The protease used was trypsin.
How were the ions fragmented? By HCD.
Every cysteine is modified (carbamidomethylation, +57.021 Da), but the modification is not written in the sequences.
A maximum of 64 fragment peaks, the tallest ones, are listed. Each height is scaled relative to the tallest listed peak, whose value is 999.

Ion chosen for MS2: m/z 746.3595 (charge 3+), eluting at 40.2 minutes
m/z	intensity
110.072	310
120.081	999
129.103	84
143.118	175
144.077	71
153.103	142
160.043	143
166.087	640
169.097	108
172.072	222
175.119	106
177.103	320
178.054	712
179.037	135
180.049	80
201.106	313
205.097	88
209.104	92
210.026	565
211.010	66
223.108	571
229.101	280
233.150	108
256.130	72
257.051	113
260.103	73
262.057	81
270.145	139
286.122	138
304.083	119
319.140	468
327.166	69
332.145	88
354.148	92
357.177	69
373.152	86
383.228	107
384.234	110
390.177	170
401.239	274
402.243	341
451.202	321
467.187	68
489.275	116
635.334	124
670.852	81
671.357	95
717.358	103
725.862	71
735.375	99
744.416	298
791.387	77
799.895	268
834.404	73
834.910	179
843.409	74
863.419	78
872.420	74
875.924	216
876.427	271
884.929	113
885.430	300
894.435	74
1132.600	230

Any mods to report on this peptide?
No modifications to list.

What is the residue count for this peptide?
Length: 21 residues.

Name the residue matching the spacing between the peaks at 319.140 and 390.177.
Subtraction gives 71.037, which matches the residue mass of alanine (A) (71.037).

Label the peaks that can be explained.
166.09 [y1 +F]; 223.11 [y2 +G]; 354.15 [y3 +M]; 451.20 [y4 +P]; 172.07 [b2 +NG]; 319.14 [b3 +F]; 390.18 [b4 +A]; 744.42 [b7 +VVR]; 1132.60 [b11]; 635.33 [b12 2+ +H]; 670.85 [b13 2+ +A]; 735.38 [b14 2+ +E]; 799.90 [b15 2+ +E]; 843.41 [b16 2+ +S]; 205.10 [y2-H2O]; 373.15 [b4-NH3]; 489.28 [b10-H2O 2+]; 791.39 [b15-NH3 2+]; 834.40 [b16-H2O 2+]; 884.93 [b17-H2O 2+]; 885.43 [b17-NH3 2+]; 144.08 [a2]; 201.11 [PM-CO internal]; 209.10 [HA internal]; 229.10 [PM internal]; 286.12 [PMG internal]; 332.15 [GHH internal]; 467.19 [HAEE internal]; 110.07 [H immonium]; 120.08 [F immonium]; 671.36 [b13 2+ 13C]

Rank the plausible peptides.
1) NGFAVVRPPGHHAEESTPMGF (confidence 99%)

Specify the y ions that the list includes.
y1, y2, y3 and y4.

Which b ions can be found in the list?
b2, b3, b4, b7, b11, b12, b13, b14, b15 and b16.